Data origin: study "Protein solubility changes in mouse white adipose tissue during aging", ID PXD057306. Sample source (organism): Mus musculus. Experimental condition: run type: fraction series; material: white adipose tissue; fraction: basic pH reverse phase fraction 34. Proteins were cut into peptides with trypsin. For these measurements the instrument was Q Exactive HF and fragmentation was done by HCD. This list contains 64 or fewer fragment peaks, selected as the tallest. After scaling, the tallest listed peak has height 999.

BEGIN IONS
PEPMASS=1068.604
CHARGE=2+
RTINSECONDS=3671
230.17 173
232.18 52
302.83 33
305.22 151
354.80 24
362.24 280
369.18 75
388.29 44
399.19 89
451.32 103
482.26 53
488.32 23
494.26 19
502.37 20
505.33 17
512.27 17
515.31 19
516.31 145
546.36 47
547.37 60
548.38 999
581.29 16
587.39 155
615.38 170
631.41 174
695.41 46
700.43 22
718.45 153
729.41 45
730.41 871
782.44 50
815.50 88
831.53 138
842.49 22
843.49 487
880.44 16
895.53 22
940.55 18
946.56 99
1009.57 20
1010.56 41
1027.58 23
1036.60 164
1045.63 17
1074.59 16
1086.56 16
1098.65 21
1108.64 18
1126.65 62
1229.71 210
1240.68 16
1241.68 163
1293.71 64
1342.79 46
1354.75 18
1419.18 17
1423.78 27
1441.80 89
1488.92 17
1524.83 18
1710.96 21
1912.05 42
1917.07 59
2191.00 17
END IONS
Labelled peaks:
451.32  y1
548.38  y2
695.41  y3
782.44  y4
895.53  y5
1010.56  y6
1293.71  y9
362.24  b1
516.31  b3
615.38  b4
730.41  b5
843.49  b6
940.55  b7
1027.58  b8
1126.65  b9
1241.68  b10
1354.75  b11
1441.80  b12
631.41  y3-CH4SO
718.45  y4-CH4SO
831.53  y5-CH4SO
946.56  y6-CH4SO
1045.63  y7-CH4SO
1229.71  y9-CH4SO
1342.79  y10-CH4SO
1710.96  y14-CH4SO
1009.57  b8-H2O
1108.64  b9-H2O
1423.78  b12-H2O
1524.83  b13-CH4SO
488.32  a3
587.39  a4
815.50  a6
1098.65  a9
1036.60  p-CH4SO(2+)
369.18  internal PGVD
399.19  internal PSVD
482.26  internal PGVDL
512.27  internal PSVDL
305.22  tag ion
Putative peptide: (tmtpro)-GPGVDLPSVDLSM(ox)PK(tmtpro)
Match confidence: 99%
Could also be: nothing close
Matched intensity: 87%
Bonds covered: 13 of 14
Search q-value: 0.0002
Organism: Mus musculus
Residues whose order the peaks leave open: P2-G3